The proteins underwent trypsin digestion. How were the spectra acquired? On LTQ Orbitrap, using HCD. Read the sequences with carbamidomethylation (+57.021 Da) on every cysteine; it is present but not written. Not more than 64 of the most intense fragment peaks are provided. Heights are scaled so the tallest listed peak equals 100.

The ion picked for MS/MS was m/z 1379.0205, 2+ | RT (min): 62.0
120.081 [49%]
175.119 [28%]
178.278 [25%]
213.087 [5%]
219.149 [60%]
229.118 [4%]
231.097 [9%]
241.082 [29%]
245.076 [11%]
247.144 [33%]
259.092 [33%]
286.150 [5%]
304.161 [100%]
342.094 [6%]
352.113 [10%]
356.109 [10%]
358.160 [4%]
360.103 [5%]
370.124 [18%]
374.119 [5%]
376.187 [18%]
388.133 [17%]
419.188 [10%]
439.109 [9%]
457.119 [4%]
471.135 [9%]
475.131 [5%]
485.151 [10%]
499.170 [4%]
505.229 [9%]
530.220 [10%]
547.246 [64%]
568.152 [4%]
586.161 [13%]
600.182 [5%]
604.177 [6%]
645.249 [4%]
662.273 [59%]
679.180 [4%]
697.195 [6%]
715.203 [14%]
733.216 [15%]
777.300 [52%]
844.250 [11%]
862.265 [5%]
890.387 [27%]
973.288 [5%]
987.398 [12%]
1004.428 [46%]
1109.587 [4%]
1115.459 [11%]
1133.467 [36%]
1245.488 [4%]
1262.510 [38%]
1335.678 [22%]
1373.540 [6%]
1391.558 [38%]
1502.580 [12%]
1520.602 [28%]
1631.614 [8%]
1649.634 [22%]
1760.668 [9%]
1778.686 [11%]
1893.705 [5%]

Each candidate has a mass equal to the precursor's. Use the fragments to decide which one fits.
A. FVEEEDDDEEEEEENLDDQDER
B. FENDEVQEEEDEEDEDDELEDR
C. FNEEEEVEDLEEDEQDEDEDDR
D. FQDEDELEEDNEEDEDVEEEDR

FVEEEDDDEEEEEENLDDQDER, choice A.

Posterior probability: 0.99
Marked peaks:
* 120.081 = imm F
* 175.119 = y1
* 219.149 = a2
* 229.118 = int. VE
* 231.097 = int. EE-CO
* 241.082 = int. EE-H2O
* 245.076 = int. ED
* 247.144 = b2
* 259.092 = int. EE
* 286.150 = y2-H2O
* 304.161 = y2
* 342.094 = int. EDD-H2O
* 356.109 = int. EED-H2O
* 358.160 = int. VEE
* 360.103 = int. EDD
* 370.124 = int. EEE-H2O
* 374.119 = int. EED
* 376.187 = b3
* 388.133 = int. EEE
* 419.188 = y3
* 475.131 = int. EDDD
* 505.229 = b4
* 530.220 = y4-NH3
* 547.246 = y4
* 645.249 = y5-NH3
* 662.273 = y5
* 777.300 = y6
* 890.387 = y7
* 987.398 = y8-NH3
* 1004.428 = y8
* 1115.459 = y9-H2O
* 1133.467 = y9
* 1245.488 = y10-NH3
* 1262.510 = y10
* 1373.540 = y11-H2O
* 1391.558 = y11
* 1502.580 = y12-H2O
* 1520.602 = y12
* 1649.634 = y13
* 1760.668 = y14-H2O
* 1778.686 = y14
* 1893.705 = y15